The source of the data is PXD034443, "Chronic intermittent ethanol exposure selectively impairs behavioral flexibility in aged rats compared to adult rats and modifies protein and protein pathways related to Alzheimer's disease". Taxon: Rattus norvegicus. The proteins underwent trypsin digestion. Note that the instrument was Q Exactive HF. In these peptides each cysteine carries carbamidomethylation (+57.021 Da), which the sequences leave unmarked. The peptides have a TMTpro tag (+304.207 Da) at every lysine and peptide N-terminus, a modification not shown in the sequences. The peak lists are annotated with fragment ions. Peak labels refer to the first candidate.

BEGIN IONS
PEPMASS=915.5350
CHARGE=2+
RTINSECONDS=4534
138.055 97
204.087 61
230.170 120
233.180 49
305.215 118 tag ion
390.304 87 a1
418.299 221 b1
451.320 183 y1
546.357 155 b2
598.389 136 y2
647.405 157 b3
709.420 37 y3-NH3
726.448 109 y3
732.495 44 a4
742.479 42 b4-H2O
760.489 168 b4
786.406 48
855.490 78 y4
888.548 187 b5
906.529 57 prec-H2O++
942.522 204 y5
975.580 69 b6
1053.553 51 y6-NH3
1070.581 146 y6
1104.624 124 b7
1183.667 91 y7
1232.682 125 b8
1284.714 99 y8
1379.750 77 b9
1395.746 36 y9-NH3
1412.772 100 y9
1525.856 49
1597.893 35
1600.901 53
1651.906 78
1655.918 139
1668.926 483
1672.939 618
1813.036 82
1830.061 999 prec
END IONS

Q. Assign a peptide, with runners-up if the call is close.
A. LQTLQSEQFK 99%

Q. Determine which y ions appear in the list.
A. y1, y2, y3, y4, y5, y6, y7, y8 and y9.